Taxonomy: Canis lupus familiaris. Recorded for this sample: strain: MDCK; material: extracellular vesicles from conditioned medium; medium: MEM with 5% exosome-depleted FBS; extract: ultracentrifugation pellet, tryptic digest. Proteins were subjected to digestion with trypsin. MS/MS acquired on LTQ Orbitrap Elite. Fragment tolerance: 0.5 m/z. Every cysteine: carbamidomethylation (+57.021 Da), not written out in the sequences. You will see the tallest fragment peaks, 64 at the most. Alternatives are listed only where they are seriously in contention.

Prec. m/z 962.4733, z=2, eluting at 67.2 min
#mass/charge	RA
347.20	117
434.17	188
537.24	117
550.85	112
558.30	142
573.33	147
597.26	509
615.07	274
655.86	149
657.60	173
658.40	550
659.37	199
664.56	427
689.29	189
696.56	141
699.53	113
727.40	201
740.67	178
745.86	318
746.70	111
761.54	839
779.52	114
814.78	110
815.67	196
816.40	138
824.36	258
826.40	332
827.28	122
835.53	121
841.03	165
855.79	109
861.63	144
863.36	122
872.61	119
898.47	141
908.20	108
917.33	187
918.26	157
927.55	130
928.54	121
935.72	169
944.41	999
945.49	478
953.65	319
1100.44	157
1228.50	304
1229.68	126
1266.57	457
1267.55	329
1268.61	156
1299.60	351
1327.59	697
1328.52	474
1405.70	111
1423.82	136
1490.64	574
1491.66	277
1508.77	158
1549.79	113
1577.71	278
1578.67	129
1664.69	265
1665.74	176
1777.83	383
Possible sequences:
#1 ICEVRPCGQQVYSSLK - firm
PTMs: only the fixed ones
Formula: C81H134N24O26S2
Calculated mass: 1922.9343 Da
Error: -1.1 ppm
Cleavages seen: 10 of 15
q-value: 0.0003
Protein: CCN family member 1 (CCN1, A0A8C0NHR9)
Position in protein: 266-281
Organism: Canis lupus
Precursor neutral mass: 1922.932 Da
What each peak is: 347.20 (y3) | 434.17 (y4) | 550.85 (b9++) | 597.26 (y5) | 658.40 (b5) | 659.37 (b5 M+1) | 664.56 (b11++) | 727.40 (a6) | 745.86 (b12++) | 761.54 (y13++) | 824.36 (y7) | 826.40 (y14++) | 898.47 (b7-NH3) | 953.65 (parent-H2O++) | 1100.44 (b9) | 1228.50 (b10) | 1229.68 (b10 M+1) | 1266.57 (y11) | 1267.55 (y11 M+1) | 1327.59 (b11) | 1328.52 (b11 M+1) | 1405.70 (y12-NH3) | 1490.64 (b12) | 1491.66 (b12 M+1) | 1577.71 (b13) | 1578.67 (b13 M+1) | 1664.69 (b14) | 1665.74 (b14 M+1) | 1777.83 (b15)